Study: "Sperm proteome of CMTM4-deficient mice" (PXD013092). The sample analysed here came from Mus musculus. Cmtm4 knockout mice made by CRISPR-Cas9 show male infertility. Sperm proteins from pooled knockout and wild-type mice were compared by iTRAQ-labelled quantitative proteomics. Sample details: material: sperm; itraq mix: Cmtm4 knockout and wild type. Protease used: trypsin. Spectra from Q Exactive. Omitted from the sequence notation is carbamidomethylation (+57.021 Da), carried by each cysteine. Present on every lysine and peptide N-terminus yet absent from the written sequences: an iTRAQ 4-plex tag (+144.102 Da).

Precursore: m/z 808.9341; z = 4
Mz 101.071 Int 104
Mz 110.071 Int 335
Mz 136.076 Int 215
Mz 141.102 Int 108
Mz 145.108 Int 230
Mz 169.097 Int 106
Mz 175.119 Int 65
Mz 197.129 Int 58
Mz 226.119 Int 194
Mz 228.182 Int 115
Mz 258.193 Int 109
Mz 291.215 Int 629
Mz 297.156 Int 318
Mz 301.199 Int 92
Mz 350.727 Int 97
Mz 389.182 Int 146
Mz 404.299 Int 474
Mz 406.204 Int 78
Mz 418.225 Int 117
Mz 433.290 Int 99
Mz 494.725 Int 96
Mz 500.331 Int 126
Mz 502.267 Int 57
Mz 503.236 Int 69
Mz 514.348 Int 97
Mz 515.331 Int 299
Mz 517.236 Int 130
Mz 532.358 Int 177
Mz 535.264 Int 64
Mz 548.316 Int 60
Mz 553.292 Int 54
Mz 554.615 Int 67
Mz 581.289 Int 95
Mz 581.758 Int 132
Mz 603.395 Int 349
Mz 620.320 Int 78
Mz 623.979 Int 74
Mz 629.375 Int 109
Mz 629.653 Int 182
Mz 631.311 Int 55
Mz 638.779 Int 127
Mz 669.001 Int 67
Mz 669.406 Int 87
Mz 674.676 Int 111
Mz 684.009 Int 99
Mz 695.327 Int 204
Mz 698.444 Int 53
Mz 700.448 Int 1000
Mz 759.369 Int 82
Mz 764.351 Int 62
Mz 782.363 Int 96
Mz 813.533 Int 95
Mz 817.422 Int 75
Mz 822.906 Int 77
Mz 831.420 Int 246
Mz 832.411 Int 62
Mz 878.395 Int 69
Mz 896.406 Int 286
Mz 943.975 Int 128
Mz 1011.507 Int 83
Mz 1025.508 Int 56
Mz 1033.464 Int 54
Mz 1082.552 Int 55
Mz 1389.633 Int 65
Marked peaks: y5 (700.45); y1 (291.22); y2 (404.30); y4 (603.40); imm(H) (110.07); int. PAQ (297.16); y3-NH3 (515.33); b6 (896.41); b11++ (831.42); cleaved tag (145.11); imm(Y) (136.08); b4 (695.33); int. PQ (226.12); b13+++ (629.65); y3 (532.36); int. PQY (389.18); b8++ (581.76); b7++ (517.24); b13++ (943.98); b9++ (638.78); int. NLK (500.33); b2 (418.23); b1 (258.19); int. ENLK (629.38); int. PA-CO (141.10); int. PA (169.10); imm(Q) (101.07); b14+++ (684.01); y3-H2O (514.35); y5++ (350.73); b5 (782.36); y6 (813.53); b3 (581.29); int. PQYLEQ (759.37); b11-NH3++ (822.91); b6-H2O (878.40); b11+++ (554.62); b10 (1389.63); b5-H2O (764.35); int. PQYL (502.27); b14++ (1025.51); int. PQYLE (631.31); a3 (553.29); b7 (1033.46)
First choice: LCYNSNHENLKPQYLEQLPAQLK
Confidence in the match: secure, 99%
Modified residues: only the fixed ones
Molecular formula: C136[13C]9H230N37[15N]3O41S
Calculated mass: 3231.7076 Da
Precursor mass error: -0.1 ppm
Bonds covered: 19 of 22
Source protein: Glutathione S-transferase Mu 5 (Gstm5, P48774)
Species: Mus musculus